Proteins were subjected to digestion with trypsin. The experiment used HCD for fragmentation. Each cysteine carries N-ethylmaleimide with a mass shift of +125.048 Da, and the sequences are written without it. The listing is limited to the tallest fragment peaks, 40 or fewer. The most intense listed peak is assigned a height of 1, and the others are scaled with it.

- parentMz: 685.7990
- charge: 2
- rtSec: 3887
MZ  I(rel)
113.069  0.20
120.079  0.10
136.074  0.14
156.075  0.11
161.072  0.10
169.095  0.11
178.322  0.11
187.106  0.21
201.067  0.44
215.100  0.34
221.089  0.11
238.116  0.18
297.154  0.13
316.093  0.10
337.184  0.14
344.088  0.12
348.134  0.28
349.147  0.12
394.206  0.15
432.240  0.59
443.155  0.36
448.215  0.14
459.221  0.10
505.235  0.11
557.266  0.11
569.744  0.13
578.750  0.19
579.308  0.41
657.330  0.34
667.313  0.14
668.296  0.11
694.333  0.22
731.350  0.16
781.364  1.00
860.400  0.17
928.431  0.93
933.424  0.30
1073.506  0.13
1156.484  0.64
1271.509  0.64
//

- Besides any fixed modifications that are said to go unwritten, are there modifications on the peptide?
  No, none to report.

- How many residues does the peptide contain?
  11 residues in total.

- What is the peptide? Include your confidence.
  VDCFSDFPSTK - firm, 99%

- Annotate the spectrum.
  120.079 immonium F | 187.106 a2 | 215.100 b2 | 316.093 internal DC-CO | 344.088 internal DC | 432.240 y4 | 443.155 b3 | 569.744 y9-H2O++ | 578.750 y9++ | 579.308 y5 | 694.333 y6 | 781.364 y7 | 928.431 y8 | 1156.484 y9 | 1271.509 y10

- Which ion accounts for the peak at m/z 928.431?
  The annotation at m/z 928.431 is y8, which stands for the last 8 residues (FSDFPSTK), charge 1+.